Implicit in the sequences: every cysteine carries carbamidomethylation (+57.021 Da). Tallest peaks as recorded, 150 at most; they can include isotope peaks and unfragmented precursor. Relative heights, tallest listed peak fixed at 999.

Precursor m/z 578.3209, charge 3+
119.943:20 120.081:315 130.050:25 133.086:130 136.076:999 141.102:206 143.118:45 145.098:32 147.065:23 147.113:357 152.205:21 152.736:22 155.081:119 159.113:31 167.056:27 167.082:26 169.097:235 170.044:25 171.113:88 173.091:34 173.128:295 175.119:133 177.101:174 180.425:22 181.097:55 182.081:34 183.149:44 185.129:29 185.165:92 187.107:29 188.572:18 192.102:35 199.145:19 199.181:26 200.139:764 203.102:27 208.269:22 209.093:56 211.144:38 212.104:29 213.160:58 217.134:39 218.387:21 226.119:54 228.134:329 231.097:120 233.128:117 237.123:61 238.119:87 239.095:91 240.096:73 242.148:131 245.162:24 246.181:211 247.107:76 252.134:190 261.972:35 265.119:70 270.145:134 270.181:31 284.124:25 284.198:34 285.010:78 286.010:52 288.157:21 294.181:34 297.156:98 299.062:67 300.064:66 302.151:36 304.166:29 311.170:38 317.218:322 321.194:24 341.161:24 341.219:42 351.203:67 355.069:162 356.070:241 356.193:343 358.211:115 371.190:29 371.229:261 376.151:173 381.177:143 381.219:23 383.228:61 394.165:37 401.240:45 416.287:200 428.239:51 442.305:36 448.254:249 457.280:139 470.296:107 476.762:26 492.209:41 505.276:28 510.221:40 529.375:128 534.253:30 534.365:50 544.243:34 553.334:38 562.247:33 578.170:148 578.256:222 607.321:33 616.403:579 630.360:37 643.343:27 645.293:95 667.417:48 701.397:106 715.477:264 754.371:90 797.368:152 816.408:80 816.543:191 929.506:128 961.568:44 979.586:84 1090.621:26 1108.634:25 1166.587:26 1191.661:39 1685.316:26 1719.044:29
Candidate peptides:
#1 NLQPATEYTVSLVAVK: firm
PTMs: none
Chemical formula: C78H129N19O25
Share of listed intensity explained: 55%
Cleavages seen: 11 of 15
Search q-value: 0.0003
Neutral mass: 1731.941 Da
Order taken from the database: N1-L2, P4-T6, Y8-T9
Assigned peaks:
mz,ion
147.113,y1
246.181,y2
317.218,y3
159.113,y3++
416.287,y4
529.375,y5
616.403,y6
715.477,y7
979.586,y9
1108.634,y10
228.134,b2
356.193,b3
754.371,b7
961.568,y9-H2O
1090.621,y10-H2O
1191.661,y11-H2O
607.321,b6-H2O
200.139,a2
141.102,PA-CO internal
143.118,VA-CO internal
145.098,AT-CO internal
155.081,AT-H2O internal
169.097,PA internal
171.113,VA internal
173.091,AT internal
185.165,LV-CO internal
187.107,VS internal
203.102,TE-CO internal
213.160,LV internal
226.119,QP internal
231.097,TE internal
237.123,YT-CO internal
242.148,LQ internal
247.107,YT-H2O internal
252.134,PAT-H2O internal
265.119,YT internal
270.145,PAT internal
270.181,VAV internal
284.198,LVA internal
288.157,TVS internal
297.156,QPA internal
371.229,SLVA internal
401.240,TVSL internal
562.247,PATEY internal
136.076,imm Y

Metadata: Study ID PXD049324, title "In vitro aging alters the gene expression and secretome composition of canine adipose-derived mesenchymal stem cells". Taxon: Canis lupus familiaris. Sample conditions: strain: adipose-derived mesenchymal stem cells; material: secretome (conditioned culture medium); health: healthy donor; medium: serum-free DMEM low glucose, 48 h; extract: TCA/deoxycholate protein precipitation, trypsin digest. Cleavage enzyme: trypsin. Data acquired on Q Exactive Plus.